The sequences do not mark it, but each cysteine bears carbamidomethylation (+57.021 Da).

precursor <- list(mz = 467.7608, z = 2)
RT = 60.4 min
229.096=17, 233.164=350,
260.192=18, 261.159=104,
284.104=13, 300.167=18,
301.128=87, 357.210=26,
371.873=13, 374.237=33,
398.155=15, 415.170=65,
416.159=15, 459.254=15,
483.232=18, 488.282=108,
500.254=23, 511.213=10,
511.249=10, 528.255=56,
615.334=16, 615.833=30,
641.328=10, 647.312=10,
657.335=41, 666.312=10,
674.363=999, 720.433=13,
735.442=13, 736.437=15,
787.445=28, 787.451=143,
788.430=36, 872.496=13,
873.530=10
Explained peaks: 260.192 y2, 374.237 y3, 488.282 y4, 674.363 y5, 787.445 y6, 261.159 b2, 357.210 y3-NH3, 657.335 y5-NH3, 233.164 a2, 459.254 precursor-NH3++, 300.167 int. LW, 301.128 int. WN, 415.170 int. WNN, 528.255 int. LWNN
Likeliest peptide: FLWNNIK
ID confidence: 0.99
Chemical formula: C46H67N11O10 | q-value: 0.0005 | Measured neutral mass: 933.507 Da | Stretches of unproven order: I6-K7

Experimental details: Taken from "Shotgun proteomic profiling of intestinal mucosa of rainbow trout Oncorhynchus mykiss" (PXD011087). Material from Oncorhynchus mykiss was analysed. Sample conditions: material: posterior intestinal mucosa; treatment: mock exposure (sterile tryptic soya broth); time: 3 days post exposure; extract: FASP tryptic digest. The sample was digested using trypsin. The experiment used TripleTOF 5600 as its mass spectrometer.